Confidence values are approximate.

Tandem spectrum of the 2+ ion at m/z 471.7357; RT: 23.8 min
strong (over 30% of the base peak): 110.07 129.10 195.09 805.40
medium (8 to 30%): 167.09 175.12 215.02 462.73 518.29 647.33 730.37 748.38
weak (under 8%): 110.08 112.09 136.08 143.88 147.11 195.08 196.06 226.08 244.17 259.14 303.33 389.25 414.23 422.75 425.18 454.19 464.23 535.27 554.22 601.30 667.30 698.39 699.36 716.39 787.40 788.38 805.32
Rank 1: HGTEEITR
Assignment confidence: confident, 99%
Elemental formula: C38H63N13O15; Precursor mass error: +0.2 ppm; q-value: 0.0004; Stretches of unproven order: none
Fragment matches: y1 = 175.12 | y3 = 389.25 | y4 = 518.29 | y5 = 647.33 | y6 = 748.38 | y7 = 805.40 | b2 = 195.09 | b4 = 425.18 | b5 = 554.22 | b6 = 667.30 | y2-17 = 259.14 | y6-18 = 730.37 | y7-18 = 787.40 | y7-17 = 788.38 | a2 = 167.09 | parent-18^2 = 462.73 | immonium H = 110.07 | immonium R-17 = 112.09

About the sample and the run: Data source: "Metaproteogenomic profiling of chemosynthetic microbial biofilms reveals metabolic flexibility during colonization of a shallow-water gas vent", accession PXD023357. Sample details: organism: microbial mat metagenome (Epsilon- and Gammaproteobacteria); material: filamentous microbial biofilm; setting: shallow-water marine gas vent, about 3 m depth; extract: total protein, Laemmli buffer and urea, in-gel trypsin digest; method: label-free nanoLC-MS/MS, C18, Q Exactive HF, data-dependent acquisition. Protease used: trypsin.